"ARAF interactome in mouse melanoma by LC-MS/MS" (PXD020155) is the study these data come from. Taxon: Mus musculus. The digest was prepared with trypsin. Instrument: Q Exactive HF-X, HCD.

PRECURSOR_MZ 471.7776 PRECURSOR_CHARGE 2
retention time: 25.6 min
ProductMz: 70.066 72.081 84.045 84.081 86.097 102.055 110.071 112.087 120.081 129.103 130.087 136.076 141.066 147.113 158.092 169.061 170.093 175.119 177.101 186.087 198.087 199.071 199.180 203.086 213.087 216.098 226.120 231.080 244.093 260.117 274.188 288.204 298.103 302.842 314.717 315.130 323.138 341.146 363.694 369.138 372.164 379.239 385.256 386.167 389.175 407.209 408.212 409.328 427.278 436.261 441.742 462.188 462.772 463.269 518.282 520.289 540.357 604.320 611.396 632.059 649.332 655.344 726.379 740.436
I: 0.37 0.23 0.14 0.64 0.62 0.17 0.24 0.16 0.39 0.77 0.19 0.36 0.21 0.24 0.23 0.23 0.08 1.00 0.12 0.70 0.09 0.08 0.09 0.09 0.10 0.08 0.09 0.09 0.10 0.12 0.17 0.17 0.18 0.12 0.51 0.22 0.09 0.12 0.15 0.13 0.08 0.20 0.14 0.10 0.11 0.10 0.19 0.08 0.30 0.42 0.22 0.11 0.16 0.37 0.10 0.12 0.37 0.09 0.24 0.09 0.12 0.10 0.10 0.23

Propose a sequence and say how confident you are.
1. ANEALRLR	0.98

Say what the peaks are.
84.045 is immonium E-H2O, 86.097 is immonium L/I, 102.055 is immonium E, 112.087 is immonium R-NH3, 158.092 is a2, 169.061 is b2-NH3, 175.119 is y1, 186.087 is b2, 216.098 is int. NE-CO, 244.093 is int. NE, 288.204 is y2, 298.103 is b3-NH3, 314.717 is y5 2+, 315.130 is b3, 369.138 is b4-NH3, 379.239 is y6 2+, 386.167 is b4, 427.278 is y3-NH3, 436.261 is y7 2+, 462.772 is p-H2O 2+, 463.269 is p-NH3 2+, 540.357 is y4-NH3, 611.396 is y5-NH3, 740.436 is y6-NH3